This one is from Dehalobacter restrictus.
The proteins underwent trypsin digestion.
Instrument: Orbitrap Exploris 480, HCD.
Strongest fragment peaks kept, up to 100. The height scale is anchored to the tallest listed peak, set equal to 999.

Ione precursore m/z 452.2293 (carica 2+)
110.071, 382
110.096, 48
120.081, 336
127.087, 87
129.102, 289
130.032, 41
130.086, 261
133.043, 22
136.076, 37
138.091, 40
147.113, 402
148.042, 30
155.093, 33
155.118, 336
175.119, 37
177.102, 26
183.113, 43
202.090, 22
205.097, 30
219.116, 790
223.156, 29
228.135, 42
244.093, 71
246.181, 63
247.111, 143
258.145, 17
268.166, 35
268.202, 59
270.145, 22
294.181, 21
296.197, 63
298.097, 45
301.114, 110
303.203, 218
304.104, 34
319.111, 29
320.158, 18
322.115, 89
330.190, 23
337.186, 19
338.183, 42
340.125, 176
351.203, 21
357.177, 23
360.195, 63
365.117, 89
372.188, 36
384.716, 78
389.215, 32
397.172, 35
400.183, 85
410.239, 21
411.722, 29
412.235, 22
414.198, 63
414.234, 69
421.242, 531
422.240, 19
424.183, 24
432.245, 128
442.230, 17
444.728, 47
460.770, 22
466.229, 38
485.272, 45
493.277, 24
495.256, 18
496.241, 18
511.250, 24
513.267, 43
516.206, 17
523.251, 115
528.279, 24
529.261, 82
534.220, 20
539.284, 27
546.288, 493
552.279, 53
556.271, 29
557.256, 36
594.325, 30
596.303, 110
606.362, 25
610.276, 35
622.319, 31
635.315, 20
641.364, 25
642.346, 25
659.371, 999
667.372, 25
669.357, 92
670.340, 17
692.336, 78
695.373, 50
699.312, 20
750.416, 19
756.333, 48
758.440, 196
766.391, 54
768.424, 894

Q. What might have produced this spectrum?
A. HC[Carbamidomethyl]IAAGFK
Estimated confidence: 0.99

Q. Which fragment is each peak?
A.
y1 147.11
immonium H 110.07
immonium F 120.08
y1-H2O 129.10
y1-NH3 130.09
y7 766.39
b2 298.10
b6 610.28
y6 606.36
y5 493.28
immonium C(cam) 133.04
y3 351.20
y2 294.18
y4 422.24

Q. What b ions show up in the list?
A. b2 and b6.